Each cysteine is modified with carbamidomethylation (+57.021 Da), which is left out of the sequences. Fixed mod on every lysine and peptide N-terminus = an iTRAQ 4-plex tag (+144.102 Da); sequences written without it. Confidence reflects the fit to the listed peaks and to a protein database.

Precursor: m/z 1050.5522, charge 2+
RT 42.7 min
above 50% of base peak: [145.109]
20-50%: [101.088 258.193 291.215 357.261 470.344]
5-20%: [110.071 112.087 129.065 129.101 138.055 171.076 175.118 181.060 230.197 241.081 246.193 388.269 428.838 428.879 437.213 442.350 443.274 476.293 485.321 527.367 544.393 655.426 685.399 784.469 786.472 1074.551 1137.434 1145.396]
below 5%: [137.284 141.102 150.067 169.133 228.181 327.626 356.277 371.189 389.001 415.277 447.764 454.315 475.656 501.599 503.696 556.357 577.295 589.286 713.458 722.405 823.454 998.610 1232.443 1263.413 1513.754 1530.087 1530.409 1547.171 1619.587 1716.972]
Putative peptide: IVLGQEQDSYGGKFDR 0.99
PTMs: only the fixed ones
Molecular formula: C87[13C]6H146N24[15N]2O29
Matched intensity: 47%
Bonds covered: 9 of 15
From protein: Serum amyloid P-component (APCS, P02743)
Species: Homo sapiens
Measured neutral mass: 2099.090 Da
Fragment ions: 112.087 [immonium R-NH3]; 145.109 [whole tag]; 175.118 [y1]; 230.197 [a1]; 258.193 [b1]; 357.261 [b2]; 437.213 [y3]; 442.350 [a3]; 470.344 [b3]; 527.367 [b4]; 655.426 [b5]; 784.469 [b6]; 823.454 [y6]

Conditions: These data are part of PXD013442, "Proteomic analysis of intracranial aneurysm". Source organism: Homo sapiens. Recorded for this sample: material: brain vessel tissue; groups in itraq mix: control and three intracranial aneurysm subgroups (pooled). The peptides come from proteins digested with trypsin. Acquisition details: instrument LTQ Orbitrap, fragmentation HCD.